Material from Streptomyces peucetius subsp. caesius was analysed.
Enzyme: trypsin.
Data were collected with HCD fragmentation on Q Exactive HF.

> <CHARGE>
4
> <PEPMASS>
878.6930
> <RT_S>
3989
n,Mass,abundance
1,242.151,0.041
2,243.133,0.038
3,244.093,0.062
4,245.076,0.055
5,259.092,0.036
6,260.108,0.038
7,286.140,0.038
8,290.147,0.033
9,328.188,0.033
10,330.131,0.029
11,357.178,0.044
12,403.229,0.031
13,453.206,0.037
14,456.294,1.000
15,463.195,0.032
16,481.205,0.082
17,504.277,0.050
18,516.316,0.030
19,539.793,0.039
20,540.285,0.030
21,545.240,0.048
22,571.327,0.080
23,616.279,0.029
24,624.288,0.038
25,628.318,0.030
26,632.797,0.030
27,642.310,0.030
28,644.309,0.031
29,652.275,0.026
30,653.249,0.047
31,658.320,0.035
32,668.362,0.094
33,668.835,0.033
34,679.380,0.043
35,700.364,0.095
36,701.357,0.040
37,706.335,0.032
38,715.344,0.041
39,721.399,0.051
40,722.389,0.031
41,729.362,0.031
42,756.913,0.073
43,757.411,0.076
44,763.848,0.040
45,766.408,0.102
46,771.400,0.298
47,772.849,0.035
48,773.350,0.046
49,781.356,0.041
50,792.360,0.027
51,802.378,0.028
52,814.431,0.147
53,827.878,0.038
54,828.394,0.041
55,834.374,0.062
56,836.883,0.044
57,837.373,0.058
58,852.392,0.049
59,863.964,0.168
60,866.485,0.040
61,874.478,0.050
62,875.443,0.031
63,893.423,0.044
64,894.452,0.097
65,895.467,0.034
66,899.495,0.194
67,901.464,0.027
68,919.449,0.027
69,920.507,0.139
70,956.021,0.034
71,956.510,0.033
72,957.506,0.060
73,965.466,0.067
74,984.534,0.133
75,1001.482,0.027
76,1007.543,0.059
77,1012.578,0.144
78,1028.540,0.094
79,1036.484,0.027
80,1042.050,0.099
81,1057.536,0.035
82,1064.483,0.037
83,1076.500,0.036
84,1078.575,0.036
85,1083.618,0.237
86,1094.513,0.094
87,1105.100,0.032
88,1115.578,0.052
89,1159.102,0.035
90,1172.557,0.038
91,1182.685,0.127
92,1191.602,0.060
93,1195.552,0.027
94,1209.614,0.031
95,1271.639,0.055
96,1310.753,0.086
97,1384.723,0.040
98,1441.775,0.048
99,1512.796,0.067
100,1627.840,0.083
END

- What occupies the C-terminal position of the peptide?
  Arginine [R].

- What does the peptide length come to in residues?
  Its length is 33 residues.

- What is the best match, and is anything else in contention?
  EDVHGDKALETSFDGALVDAMQVALKAEDPIAR (prob. 99%)

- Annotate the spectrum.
  456.294 → y4
771.400 → y7
1083.618 → y10
899.495 → y8
863.964 → y16^2
814.431 → y15^2
1012.578 → y9
920.507 → y17^2
984.534 → y19^2
1182.685 → y11
1042.050 → y20^2
700.364 → y6
1094.513 → b10
1310.753 → y12
1627.840 → y15
481.205 → b4
571.327 → y5
757.411 → y14^2 isotope
756.913 → y14^2
1512.796 → y14
965.466 → b9
244.093 → int DGA
834.374 → b8-H2O
245.076 → b2
1115.578 → y21^2
721.399 → y13^2
852.392 → b8
1441.775 → y13
653.249 → b6
773.350 → b14^2 isotope
836.883 → b16^2
893.423 → b17^2
357.178 → int DGAL
715.344 → b13^2
242.151 → int GAL
781.356 → b7
763.848 → b14-H2O^2
243.133 → int LE
260.108 → int MQ
286.140 → int VDA
827.878 → b16-H2O^2
1076.500 → b10-H2O
1159.102 → y22^2
772.849 → b14^2
956.021 → y18^2
328.188 → int LVD
463.195 → b4-H2O
706.335 → b13-H2O^2
1209.614 → y23^2
632.797 → b12-H2O^2
1195.552 → b11
792.360 → b15-H2O^2

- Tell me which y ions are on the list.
  y4, y5, y6, y7, y8, y9, y10, y11, y12, y13, y14, y15, y16, y17, y18, y19, y20, y21, y22 and y23.

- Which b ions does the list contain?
  b2, b4, b6, b7, b8, b9, b10, b11, b13, b14, b16 and b17.

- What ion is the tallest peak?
  Assignment for m/z 456.294: y4, i.e. the last 4 residues (PIAR), charge 1+.